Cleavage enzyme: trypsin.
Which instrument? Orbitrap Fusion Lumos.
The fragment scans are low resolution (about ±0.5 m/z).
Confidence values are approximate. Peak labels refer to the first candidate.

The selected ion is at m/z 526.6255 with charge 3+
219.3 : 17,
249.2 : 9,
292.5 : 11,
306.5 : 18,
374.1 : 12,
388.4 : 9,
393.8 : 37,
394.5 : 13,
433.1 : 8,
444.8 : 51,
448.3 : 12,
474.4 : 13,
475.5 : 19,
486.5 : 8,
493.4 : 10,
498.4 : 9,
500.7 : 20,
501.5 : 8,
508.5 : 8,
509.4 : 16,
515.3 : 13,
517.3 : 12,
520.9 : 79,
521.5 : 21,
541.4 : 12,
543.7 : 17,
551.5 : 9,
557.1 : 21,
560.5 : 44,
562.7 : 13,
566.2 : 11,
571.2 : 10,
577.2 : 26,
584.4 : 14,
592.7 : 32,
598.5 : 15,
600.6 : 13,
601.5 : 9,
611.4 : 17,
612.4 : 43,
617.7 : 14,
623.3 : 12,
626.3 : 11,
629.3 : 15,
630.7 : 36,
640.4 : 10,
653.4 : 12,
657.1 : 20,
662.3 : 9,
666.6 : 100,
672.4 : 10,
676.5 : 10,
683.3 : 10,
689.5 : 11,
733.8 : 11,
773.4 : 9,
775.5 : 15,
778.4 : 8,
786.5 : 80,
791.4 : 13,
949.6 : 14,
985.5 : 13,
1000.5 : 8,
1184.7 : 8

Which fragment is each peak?
m/z 448.3: y4
m/z 689.5: y6 +QL
m/z 786.5: y7 +P
m/z 393.8: y7++
m/z 949.6: y8 +Y
m/z 475.5: y8++
m/z 543.7: y9++ +H
m/z 600.6: y10++ +L
m/z 657.1: y11++ +L
m/z 629.3: b5
m/z 509.4: b8++ +YPQ
m/z 566.2: b9++ +L
m/z 666.6: b11++ +AM
m/z 249.2: b2-NH3
m/z 474.4: b4-H2O
m/z 611.4: b5-H2O
m/z 612.4: b5-NH3
m/z 1000.5: b8-NH3
m/z 1184.7: b10-NH3
m/z 444.8: b11+++ or b7++
m/z 520.9: parent-H2O+++

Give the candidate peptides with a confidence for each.
QHLLHYPQLAMVK (confidence 99%)

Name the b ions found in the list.
b5, b8, b9 and b11.

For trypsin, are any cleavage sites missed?
It has none.

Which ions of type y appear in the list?
y4, y6, y7, y8, y9, y10 and y11.